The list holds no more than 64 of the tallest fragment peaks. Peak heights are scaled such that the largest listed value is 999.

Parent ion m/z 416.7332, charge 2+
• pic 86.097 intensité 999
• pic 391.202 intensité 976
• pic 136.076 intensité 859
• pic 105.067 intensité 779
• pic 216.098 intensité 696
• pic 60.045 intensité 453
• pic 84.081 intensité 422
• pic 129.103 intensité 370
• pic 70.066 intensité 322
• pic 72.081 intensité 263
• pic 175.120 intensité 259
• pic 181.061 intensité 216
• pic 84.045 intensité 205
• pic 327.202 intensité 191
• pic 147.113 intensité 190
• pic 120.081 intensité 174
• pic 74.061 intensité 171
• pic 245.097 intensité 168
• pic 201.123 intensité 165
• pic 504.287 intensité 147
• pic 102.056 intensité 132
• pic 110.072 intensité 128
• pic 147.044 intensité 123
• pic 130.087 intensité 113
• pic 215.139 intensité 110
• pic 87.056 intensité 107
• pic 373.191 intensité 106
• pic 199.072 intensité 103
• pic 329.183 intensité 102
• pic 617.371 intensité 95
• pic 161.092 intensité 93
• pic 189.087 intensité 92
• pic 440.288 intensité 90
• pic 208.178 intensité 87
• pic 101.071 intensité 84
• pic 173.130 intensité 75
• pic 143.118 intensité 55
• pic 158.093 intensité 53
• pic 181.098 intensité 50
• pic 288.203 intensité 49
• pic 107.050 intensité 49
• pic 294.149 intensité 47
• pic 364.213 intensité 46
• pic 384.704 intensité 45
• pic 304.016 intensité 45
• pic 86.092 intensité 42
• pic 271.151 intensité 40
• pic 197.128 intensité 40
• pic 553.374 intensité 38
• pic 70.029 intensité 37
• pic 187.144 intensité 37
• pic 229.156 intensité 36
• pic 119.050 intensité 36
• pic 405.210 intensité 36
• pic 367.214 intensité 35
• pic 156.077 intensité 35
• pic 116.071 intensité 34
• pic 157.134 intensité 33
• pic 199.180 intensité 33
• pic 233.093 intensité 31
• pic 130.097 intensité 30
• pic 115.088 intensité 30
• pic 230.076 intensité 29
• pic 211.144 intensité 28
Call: SQILPM[+15.9949]K (99%)
Modified residues: oxidation on M6 | Chemical formula: C36H65N9O11S | Monoisotopic mass: 831.4524 Da | Mass error: -0.7 ppm | Intensity explained: 53% | Protein match: Ubl carboxyl-terminal hydrolase 18 (USP18, Q9UMW8)
Fragment ions: y1+ 147.11, y2+ 294.15, y3+ 391.20, y4+ 504.29, y5+ 617.37, b2+ 216.10, b3+ 329.18, y1-H2O+ 129.10, y1-NH3+ 130.09, y3-CH4SO+ 327.20, y3-H2O+ 373.19, y4-CH4SO+ 440.29, y5-CH4SO+ 553.37, b2-NH3+ 199.07, a1+ 60.05, immonium P 70.07, immonium Q-NH3 84.05, immonium K-NH3 84.08, immonium L/I 86.10, immonium Q 101.07

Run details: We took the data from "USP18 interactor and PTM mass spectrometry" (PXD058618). Sample from Homo sapiens. HEK293T cells transfected with USP18 ± 6HF-ISG15; anti-FLAG IP, SDS-PAGE, USP18 band excised, in-gel trypsin digest, C18 desalting; Easy nLC 1200, EasySpray C18 45 min gradient, Q Exactive HF DDA top15 HCD. Sample details: strain: HEK293T; material: cells (immunoprecipitate gel band); extract: anti-FLAG immunoprecipitation. Digestion protease: trypsin. Mass spectrometer: Q Exactive HF. Fragmentation method: HCD.